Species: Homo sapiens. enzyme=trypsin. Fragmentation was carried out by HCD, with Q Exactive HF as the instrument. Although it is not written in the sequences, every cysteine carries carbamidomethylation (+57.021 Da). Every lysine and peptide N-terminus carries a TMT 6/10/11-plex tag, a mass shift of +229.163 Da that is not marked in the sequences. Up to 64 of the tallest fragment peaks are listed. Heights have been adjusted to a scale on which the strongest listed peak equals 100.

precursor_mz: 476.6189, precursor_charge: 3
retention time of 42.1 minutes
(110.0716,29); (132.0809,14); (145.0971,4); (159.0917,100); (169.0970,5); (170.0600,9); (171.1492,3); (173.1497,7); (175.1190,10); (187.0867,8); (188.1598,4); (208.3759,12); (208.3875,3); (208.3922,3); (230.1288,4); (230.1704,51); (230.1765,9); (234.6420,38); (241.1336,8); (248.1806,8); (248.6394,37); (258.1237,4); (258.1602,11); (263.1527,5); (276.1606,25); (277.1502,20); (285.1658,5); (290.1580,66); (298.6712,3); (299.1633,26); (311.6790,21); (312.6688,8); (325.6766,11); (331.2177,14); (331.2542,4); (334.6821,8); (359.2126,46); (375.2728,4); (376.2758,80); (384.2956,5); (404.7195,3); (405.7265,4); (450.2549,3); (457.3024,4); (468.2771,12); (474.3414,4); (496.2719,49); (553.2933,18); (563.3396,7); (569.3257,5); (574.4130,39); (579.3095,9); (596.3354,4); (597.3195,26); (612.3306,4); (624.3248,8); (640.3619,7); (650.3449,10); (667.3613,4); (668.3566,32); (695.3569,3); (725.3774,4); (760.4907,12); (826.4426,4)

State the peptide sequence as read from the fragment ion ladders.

Given a precursor m/z of 476.6189 and a charge of 3+, the neutral mass equals 1426.835 Da.

y series read C-terminus first; origin at water plus a proton (19.018):
y1 376.2758: +357.2580 = K(+229.16)
y3 574.4130: +198.1372 = maybe V + V
y4 760.4907: +186.0777 = W
Interval from the last y ion to the full peptide (MH+): 667.35 = residues left unassigned

The b series is read from the N-terminus and starts from a proton (1.007):
b1 359.2126: +358.2053 = E with the terminal +229.16
b2 496.2719: +137.0593 = H
b3 597.3195: +101.0476 = T
b4 668.3566: +71.0371 = A

Combined: EHTAW{198.1372}K. These steps give only the mass of each gap.

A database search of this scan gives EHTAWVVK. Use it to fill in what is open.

198.1372 = VV (calculated 198.137)
Total: 1426.834 Da calculated, 1426.835 Da from the precursor.

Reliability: almost certain, 99%
Ion assignments:
110.0716	imm H
159.0917	imm W
230.1288	int AW-CO
230.1704	tag ion
248.6394	b2^2+
258.1237	int AW
290.1580	b3-H2O^2+
299.1633	b3^2+
325.6766	b4-H2O^2+
331.2177	a1
334.6821	b4^2+
359.2126	b1
376.2758	y1
468.2771	a2
496.2719	b2
569.3257	a3
574.4130	y3
579.3095	b3-H2O
597.3195	b3
640.3619	a4
650.3449	b4-H2O
668.3566	b4
760.4907	y4